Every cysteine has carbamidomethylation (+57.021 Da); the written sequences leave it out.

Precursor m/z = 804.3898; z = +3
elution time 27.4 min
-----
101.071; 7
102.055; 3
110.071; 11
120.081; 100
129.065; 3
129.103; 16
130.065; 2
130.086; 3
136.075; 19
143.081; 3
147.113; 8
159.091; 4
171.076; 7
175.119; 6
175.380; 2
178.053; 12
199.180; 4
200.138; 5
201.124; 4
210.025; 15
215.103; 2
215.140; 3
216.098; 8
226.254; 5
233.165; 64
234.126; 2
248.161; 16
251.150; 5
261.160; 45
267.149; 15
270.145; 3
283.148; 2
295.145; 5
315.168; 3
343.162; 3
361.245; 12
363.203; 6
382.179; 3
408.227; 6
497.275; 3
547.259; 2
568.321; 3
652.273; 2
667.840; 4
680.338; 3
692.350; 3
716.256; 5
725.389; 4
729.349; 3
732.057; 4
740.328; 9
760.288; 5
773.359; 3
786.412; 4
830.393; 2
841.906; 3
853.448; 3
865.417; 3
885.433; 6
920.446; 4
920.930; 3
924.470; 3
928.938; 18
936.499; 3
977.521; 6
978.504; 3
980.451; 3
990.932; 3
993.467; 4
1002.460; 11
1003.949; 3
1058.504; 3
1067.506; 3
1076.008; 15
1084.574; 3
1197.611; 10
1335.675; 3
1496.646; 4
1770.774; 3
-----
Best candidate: FLFFSSSSSSHGYSSNTNILTK
Probability correct: 99%
Lower-ranked matches: none
Chemical formula: C108H159N27O36
Explained intensity: 67%
Backbone bonds with an ion: 11 of 21
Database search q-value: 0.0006
What each peak is: imm(H) 110.071 | imm(F) 120.081 | y1-H2O+ 129.103 | y1-NH3+ 130.086 | imm(Y) 136.075 | y1+ 147.113 | int. LT 215.140 | int. NT 216.098 | a2+ 233.165 | y2+ 248.161 | b2+ 261.160 | int. FF-CO 267.149 | int. FF 295.145 | y3+ 361.245 | int. FFS 382.179 | b3+ 408.227 | y12++ 667.840 | b6+ 729.349 | y16++ 841.906 | y17++ 885.433 | y18++ 928.938 | y9+ 977.521 | y19-H2O++ 993.467 | y19++ 1002.460 | y20-NH3++ 1067.506 | y20++ 1076.008 | y11+ 1197.611

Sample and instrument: Proteolytic enzyme: trypsin. Run on Orbitrap Exploris 480.